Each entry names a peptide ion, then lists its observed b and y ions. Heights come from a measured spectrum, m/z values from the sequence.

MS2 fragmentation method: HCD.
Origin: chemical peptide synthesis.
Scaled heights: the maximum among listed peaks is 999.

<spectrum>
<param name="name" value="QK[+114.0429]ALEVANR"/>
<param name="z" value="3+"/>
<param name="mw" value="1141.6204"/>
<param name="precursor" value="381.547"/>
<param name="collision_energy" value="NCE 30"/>
<mz>175.12 230.14 289.16 342.69 360.20 371.20 442.24 459.27 555.32 588.31 684.37 701.39 772.43</mz>
<rel>280 40 210 20 999 50 140 579 30 220 90 30 20</rel>
<annotation>"y1" "y4++" "y2" "b5++" "y3" "b2" "b3" "y4" "b4" "y5" "b5" "y6" "y7"</annotation>
</spectrum>

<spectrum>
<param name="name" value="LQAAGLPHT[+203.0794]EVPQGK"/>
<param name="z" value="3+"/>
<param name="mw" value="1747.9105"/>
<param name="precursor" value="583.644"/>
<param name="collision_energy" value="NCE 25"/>
<mz>147.11 204.13 242.15 313.19 384.22 429.25 441.25 528.31 554.33 598.30 654.84 657.36 683.35 709.37 718.87 754.39 818.42 961.48 1195.60</mz>
<rel>10 50 949 250 50 210 30 40 50 120 20 30 80 50 180 999 60 10 50</rel>
<annotation>"y1" "y2" "b2" "b3" "b4" "y4" "b5" "y5" "b6" "y9++" "y10++" "y6" "y11++" "b12++" "y12++" "y13++" "y14++" "y7" "y9"</annotation>
</spectrum>

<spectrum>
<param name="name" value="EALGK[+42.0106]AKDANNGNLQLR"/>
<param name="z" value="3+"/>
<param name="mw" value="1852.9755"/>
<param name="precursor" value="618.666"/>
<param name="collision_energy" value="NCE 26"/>
<mz>175.12 201.09 265.18 288.20 314.17 407.73 416.26 464.75 529.35 541.30 577.79 606.30 612.34 621.83 643.39 657.35 663.33 700.41 719.87 742.40 770.91 814.45 827.46 855.46 862.97 926.49 928.50 999.53 1040.54 1114.56</mz>
<rel>80 320 20 140 50 50 220 10 260 50 20 20 10 130 230 569 20 410 10 190 999 200 500 20 40 30 60 30 30 70</rel>
<annotation>"y1" "b2" "y4++" "y2" "b3" "y7++" "y3" "y8++" "y4" "b5" "b11++" "b12++" "b6" "y11++" "y5" "y12++" "b13++" "y6" "b14++" "y13++" "y14++" "y7" "y15++" "b8" "y16++" "b9" "y8" "y9" "b10" "y10"</annotation>
</spectrum>

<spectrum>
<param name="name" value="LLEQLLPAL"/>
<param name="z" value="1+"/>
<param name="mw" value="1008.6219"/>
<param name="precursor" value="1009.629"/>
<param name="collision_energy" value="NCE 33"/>
<mz>203.14 227.18 300.19 356.22 413.28 484.28 597.36 710.44</mz>
<rel>30 559 380 270 130 999 579 60</rel>
<annotation>"y2" "b2" "y3" "b3" "y4" "b4" "b5" "b6"</annotation>
</spectrum>

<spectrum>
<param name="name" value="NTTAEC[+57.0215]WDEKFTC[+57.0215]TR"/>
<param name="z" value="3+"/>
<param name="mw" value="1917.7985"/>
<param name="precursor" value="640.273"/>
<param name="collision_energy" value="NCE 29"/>
<mz>175.12 216.10 276.17 317.15 406.71 436.20 471.23 528.74 537.24 621.78 684.31 701.80 766.32 801.84 812.41 852.36 902.89 941.45 1056.48 1242.56 1402.59 1531.63</mz>
<rel>50 270 20 10 40 60 80 50 190 130 300 519 460 769 110 999 80 140 150 100 50 10</rel>
<annotation>"y1" "b2" "y2" "b3" "y6++" "y3" "y7++" "y8++" "y4" "y9++" "y5" "y10++" "y11++" "y12++" "y6" "y13++" "y14++" "y7" "y8" "y9" "y10" "y11"</annotation>
</spectrum>

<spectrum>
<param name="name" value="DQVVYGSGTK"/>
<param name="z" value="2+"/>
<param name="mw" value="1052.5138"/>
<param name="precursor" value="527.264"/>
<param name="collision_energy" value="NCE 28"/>
<mz>147.11 244.09 305.18 343.16 392.21 442.23 449.24 612.30 711.37 810.44</mz>
<rel>10 999 20 350 30 70 180 519 699 579</rel>
<annotation>"y1" "b2" "y3" "b3" "y4" "b4" "y5" "y6" "y7" "y8"</annotation>
</spectrum>

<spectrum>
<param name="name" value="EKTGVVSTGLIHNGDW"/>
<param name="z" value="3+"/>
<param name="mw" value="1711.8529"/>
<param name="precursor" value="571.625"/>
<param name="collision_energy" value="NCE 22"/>
<mz>205.10 258.14 307.68 320.12 351.20 359.19 371.17 377.15 401.72 427.71 430.23 456.22 486.77 491.19 506.75 515.28 543.31 550.26 599.80 611.84 614.35 628.25 668.86 697.38 701.38 728.36 741.33 754.89 792.41 802.43 854.42 859.45 911.44 972.54 1012.48 1099.52</mz>
<rel>749 90 50 110 40 30 30 20 30 60 30 90 40 50 200 140 10 190 30 80 150 160 40 80 80 60 290 999 10 20 100 70 300 30 90 90</rel>
<annotation>"y1" "b2" "b6++" "y2" "b7++" "b3" "y6++" "y3" "b8++" "y7++" "b9++" "y8++" "b10++" "y4" "y9++" "b5" "b11++" "y10++" "y11++" "b12++" "b6" "y5" "b13++" "b14++" "b7" "y14++" "y6" "b15++" "y15++" "b8" "y7" "b9" "y8" "b10" "y9" "y10"</annotation>
</spectrum>

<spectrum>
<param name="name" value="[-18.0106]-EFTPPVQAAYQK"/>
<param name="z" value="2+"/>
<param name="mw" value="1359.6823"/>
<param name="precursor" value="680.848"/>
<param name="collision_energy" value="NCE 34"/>
<mz>147.11 259.11 275.17 360.16 438.23 452.75 457.21 501.27 509.27 580.31 653.33 708.37 807.44 904.49 1001.54</mz>
<rel>160 30 60 80 90 160 30 999 90 120 10 150 70 340 240</rel>
<annotation>"y1" "b2" "y2" "b3" "y3" "y8++" "b4" "y9++" "y4" "y5" "b6" "y6" "y7" "y8" "y9"</annotation>
</spectrum>

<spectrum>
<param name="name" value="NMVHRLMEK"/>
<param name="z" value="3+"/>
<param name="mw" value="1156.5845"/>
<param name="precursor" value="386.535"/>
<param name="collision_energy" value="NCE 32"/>
<mz>147.11 246.09 276.16 338.69 376.21 407.22 456.76 520.28 522.28 676.38 813.44</mz>
<rel>999 70 150 60 70 959 360 80 110 180 190</rel>
<annotation>"y1" "b2" "y2" "y5++" "b6++" "y6++" "y7++" "y4" "y8++" "y5" "y6"</annotation>
</spectrum>

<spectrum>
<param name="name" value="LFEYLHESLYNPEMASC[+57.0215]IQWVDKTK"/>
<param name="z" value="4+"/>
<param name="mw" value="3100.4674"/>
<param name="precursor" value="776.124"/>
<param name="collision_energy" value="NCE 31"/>
<mz>147.11 248.16 261.16 376.26 390.20 491.28 510.25 564.94 589.31 590.35 632.82 668.34 705.34 733.86 776.43 798.38 803.41 812.72 846.91 903.93 904.49 932.45 947.78 1017.57 1019.48 1042.00 1085.52 1132.57 1177.60 1264.64 1295.63 1335.67 1409.67 1466.71</mz>
<rel>70 70 110 70 20 100 20 60 20 90 60 50 20 100 999 60 50 10 290 40 110 70 40 50 120 20 30 70 60 90 40 90 40 50</rel>
<annotation>"y1" "y2" "b2" "y3" "b3" "y4" "b8++" "y14+++" "y9++" "y5" "y10++" "y11++" "b11++" "y12++" "y6" "y13++" "b6" "y20+++" "y14++" "y15++" "y7" "b7" "y23+++" "y8" "b8" "y17++" "y18++" "b9" "y9" "y10" "b10" "y11" "b11" "y12"</annotation>
</spectrum>

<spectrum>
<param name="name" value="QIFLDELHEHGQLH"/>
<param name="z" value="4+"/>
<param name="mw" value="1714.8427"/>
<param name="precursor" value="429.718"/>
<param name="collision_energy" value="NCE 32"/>
<mz>156.08 199.11 242.15 269.16 286.47 296.15 324.17 360.67 389.22 397.22 405.52 429.20 454.24 485.75 550.27 591.30 607.78 664.32 720.34 857.40</mz>
<rel>999 20 30 190 60 30 30 50 20 30 60 390 210 240 170 190 579 150 130 80</rel>
<annotation>"y1" "y3++" "b2" "y2" "y7+++" "y5++" "y8+++" "y6++" "b3" "y3" "y10+++" "y7++" "y4" "y8++" "y9++" "y5" "y10++" "y11++" "y6" "y7"</annotation>
</spectrum>

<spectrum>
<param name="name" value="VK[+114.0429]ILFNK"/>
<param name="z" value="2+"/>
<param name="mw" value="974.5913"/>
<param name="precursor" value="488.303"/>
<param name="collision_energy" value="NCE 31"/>
<mz>147.11 261.16 342.21 408.22 438.77 455.30 521.31 568.38 634.39 715.45 829.49 876.53</mz>
<rel>270 470 210 480 150 170 440 130 999 100 20 350</rel>
<annotation>"y1" "y2" "b2" "y3" "y6++" "b3" "y4" "b4" "y5" "b5" "b6" "y6"</annotation>
</spectrum>

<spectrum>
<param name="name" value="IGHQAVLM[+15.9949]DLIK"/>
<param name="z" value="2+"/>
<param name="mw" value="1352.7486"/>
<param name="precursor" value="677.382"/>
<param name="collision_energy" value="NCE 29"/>
<mz>147.11 260.20 308.17 373.28 436.23 488.31 491.24 507.27 523.80 547.79 592.33 606.34 620.84 635.34 719.42 748.43 847.50 866.46 918.53 981.48 1046.59 1094.57 1207.65</mz>
<rel>283 151 641 113 339 57 226 226 19 57 999 226 377 94 94 226 226 38 490 132 320 151 75</rel>
<annotation>"y1" "y2" "b3" "y3" "b4" "y4" "b9++" "b5" "y9++" "b10++" "y10++" "b6" "y11++" "y5" "b7" "y6" "y7" "b8" "y8" "b9" "y9" "b10" "b11"</annotation>
</spectrum>